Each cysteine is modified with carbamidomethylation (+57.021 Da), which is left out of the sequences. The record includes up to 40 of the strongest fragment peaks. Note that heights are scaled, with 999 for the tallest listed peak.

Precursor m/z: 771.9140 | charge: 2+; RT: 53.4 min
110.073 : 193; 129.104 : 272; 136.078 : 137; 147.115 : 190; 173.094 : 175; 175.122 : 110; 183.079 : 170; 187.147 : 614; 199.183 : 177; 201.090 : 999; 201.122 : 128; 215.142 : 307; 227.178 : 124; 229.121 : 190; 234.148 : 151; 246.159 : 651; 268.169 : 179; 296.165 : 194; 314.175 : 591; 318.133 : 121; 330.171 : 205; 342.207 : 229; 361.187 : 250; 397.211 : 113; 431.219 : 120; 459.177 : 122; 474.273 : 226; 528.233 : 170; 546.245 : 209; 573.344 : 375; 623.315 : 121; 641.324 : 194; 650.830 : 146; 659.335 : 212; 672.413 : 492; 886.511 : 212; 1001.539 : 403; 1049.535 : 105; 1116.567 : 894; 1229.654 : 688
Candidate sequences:
- EAILDDDVVVIDAR	99%
Mods: none | Calculated monoisotopic mass: 1541.7937 Da | Error: +12.8 ppm | Bond coverage: 11 of 13 | Neutral mass: 1541.813 Da
Labelled peaks: 173.094 a2, 175.122 y1, 183.079 b2-H2O, 199.183 int. IL-CO, 201.090 b2, 227.178 int. IL, 229.121 int. LD, 246.159 y2, 296.165 b3-H2O, 314.175 b3, 342.207 int. ILD, 361.187 y3, 459.177 int. LDDD, 474.273 y4, 573.344 y5, 672.413 y6, 886.511 y8, 1001.539 y9, 1116.567 y10, 1229.654 y11

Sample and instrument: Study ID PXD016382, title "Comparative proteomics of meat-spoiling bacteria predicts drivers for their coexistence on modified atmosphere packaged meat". Sample details: material: bacterial cells; medium: meat simulation medium; time: exponential growth phase. The digest was prepared with trypsin. Instrument: Q Exactive HF-X (fragmentation by HCD).